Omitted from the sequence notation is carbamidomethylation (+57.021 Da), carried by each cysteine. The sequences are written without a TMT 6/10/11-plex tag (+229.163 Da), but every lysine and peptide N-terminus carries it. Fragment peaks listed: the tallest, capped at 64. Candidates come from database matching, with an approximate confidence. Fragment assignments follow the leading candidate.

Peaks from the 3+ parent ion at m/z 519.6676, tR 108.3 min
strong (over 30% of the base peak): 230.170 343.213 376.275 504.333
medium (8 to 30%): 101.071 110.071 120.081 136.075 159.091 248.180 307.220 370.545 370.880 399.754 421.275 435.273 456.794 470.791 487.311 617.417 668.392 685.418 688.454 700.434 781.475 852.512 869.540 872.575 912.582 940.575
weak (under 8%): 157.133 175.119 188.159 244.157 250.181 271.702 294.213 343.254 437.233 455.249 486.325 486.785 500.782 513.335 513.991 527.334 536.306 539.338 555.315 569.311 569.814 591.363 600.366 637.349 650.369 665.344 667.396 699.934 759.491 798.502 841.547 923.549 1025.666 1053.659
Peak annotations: 376.275 y1 +K, 504.333 y2 +Q, 617.417 y3 +L, 688.454 y4 +A, 759.491 y5 +A, 872.575 y6 +L, 343.254 b1 +L, 250.181 b2++ +R, 685.418 b4 +AD, 343.213 b4++, 798.502 b5 +L, 399.754 b5++, 869.540 b6 +A, 435.273 b6++, 940.575 b7 +A, 470.791 b7++, 1053.659 b8 +L, 527.334 b8++, 591.363 b9++ +Q, 486.325 y2-H2O, 487.311 y2-NH3, 244.157 y2-NH3++, 668.392 b4-NH3, 781.475 b5-NH3, 852.512 b6-NH3, 923.549 b7-NH3, 841.547 a6, 912.582 a7, 1025.666 a8, 513.991 parent-NH3+++, 101.071 immonium Q, 230.170 whole tag
Best candidate: LRADLAALQK
Match probability: 0.99
Formula: C64[13C]8H127N17[15N]2O18
Calculated mass: 1555.9816 Da
Share of listed intensity explained: 67%
Backbone bonds with an ion: 8 of 9
Protein match: Uveal autoantigen with coiled-coil domains and ankyrin repeats (Uaca, Q8CGB3)
Position in protein: 1035-1044
Stretches of unproven order: A3-D4

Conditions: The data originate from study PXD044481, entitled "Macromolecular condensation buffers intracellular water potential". Taxonomy: Mus musculus. Sample conditions: material: primary lung fibroblasts; tmt channels: control, hypoosmotic, hyperosmotic, low temperature, high temperature (duplicates) mixed in one run. The proteins were cleaved with trypsin. Instrument = Q Exactive; fragmentation = HCD.